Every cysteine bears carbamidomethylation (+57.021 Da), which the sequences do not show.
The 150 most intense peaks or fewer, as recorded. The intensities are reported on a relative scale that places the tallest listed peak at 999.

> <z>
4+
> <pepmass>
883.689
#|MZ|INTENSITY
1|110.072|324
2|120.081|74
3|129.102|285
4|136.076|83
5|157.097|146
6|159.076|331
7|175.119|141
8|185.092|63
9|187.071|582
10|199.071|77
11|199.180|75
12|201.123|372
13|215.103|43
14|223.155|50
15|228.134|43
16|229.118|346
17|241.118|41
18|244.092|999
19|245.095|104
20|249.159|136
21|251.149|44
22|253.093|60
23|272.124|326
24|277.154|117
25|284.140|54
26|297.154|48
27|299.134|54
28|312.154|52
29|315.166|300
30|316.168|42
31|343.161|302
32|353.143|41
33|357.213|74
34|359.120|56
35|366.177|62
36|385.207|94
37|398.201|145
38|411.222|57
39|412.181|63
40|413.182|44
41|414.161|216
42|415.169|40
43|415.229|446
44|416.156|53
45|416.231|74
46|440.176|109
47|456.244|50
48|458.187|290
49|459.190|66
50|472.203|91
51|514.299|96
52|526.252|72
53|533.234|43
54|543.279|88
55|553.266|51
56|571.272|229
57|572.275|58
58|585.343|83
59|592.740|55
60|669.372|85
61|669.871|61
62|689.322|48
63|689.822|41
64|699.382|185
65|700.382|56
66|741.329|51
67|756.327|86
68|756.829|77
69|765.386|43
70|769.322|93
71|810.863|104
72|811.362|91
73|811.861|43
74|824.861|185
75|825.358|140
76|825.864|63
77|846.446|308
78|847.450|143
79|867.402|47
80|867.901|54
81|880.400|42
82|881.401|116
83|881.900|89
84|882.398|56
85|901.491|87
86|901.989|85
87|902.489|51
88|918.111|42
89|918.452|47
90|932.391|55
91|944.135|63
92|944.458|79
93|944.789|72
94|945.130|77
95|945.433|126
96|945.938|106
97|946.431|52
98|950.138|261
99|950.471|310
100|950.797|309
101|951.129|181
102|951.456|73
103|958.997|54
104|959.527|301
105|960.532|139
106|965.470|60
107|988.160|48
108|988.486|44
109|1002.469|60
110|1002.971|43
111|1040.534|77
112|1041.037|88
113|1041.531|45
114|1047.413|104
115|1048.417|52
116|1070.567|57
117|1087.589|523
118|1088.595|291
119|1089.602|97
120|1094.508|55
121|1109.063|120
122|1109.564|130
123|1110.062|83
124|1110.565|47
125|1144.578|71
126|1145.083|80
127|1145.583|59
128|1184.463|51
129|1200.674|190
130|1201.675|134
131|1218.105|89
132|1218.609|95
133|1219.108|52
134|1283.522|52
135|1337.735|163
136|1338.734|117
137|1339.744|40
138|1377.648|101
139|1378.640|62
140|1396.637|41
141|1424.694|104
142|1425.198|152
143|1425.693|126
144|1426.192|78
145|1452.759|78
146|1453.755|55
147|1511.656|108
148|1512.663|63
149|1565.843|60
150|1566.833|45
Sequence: DAGVDIIPSNDFAHYDHVLDHIQLFNAVPE(me)R - fairly confident
Molecular formula: C159H235N43O49 | Share of listed intensity explained: 75% | Backbone bonds with an ion: 23 of 30 | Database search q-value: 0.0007 | Stretches of unproven order: D1-A2, P8-D11, H17-V18, N26-A27, P29-E30
Assignments: b3+ (244.092); b2+ (187.071); y9+ (1087.589); y3+ (415.229); int DI-CO (201.123); int DI (229.118); a2+ (159.076); int GVD (272.124); imm. H (110.072); y24+++ M+1 (950.471); y24+++ M+2 (950.797); y7+ (846.446); b4+ (343.161); y8+ (959.527); a4+ (315.166); y9+ M+1 (1088.595); b5+ (458.187); int GV-CO (129.102); y24+++ (950.138); b6+ (571.272); int PSND (414.161); y10+ (1200.674); y6+ (699.382); y24+++ M+3 (951.129); y11+ (1337.735); y24++ M+1 (1425.198); int GV (157.097); y3-NH3+ (398.201); y7+ M+1 (847.450); y1+ (175.119); y8+ M+1 (960.532); y10+ M+1 (1201.675); y18++ M+1 (1109.564); y24++ M+2 (1425.693); y18++ (1109.063); y11+ M+1 (1338.734); b5-H2O+ (440.176); y24++ (1424.694); b3+ M+1 (245.095); y9+ M+2 (1089.602); y4+ (514.299); y20++ M+1 (1218.609); int GVDI (385.207); y20++ (1218.105); a6+ (543.279); y17++ M+1 (1041.037); y15++ (901.491); y15++ M+1 (901.989); y11++ (669.372); y18++ M+2 (1110.062); imm. Y (136.076); y19++ M+1 (1145.083); y24++ M+3 (1426.192); y12+ (1452.759); y17++ (1040.534); y3+ M+1 (416.231); imm. F (120.081); y19++ (1144.578); b5+ M+1 (459.190); int PS (185.092); int LDH (366.177); y11++ M+1 (669.871); int DH (253.093); y13+ (1565.843); y19++ M+2 (1145.583); b6+ M+1 (572.275); int AVPE(me) (411.222); y9-NH3+ (1070.567); y6+ M+1 (700.382); y12+ M+1 (1453.755); int PSN (299.134); y16++ (958.997); int HYD (416.156); y20++ M+2 (1219.108); b6-H2O+ (553.266); y15++ M+2 (902.489); int HI-CO (223.155); y18++ M+3 (1110.565); y13+ M+1 (1566.833); y17++ M+2 (1041.531); int HI (251.149); int AGV (228.134); int VD (215.103); a4+ M+1 (316.168); int PE(me) (241.118); y11+ M+2 (1339.744)

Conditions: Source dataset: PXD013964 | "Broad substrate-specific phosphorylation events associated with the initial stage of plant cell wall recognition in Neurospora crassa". Sample from Neurospora crassa. Conditions of this sample: strain: FGSC 2489; genotype: wild type; medium: Vogel's salts, pre-grown on 2% sucrose; treatment: glucomannodextrins; dose: 2 mM; time: 2 minute. Enzymatic digestion was performed using trypsin. Measurements were performed with Q Exactive as the instrument.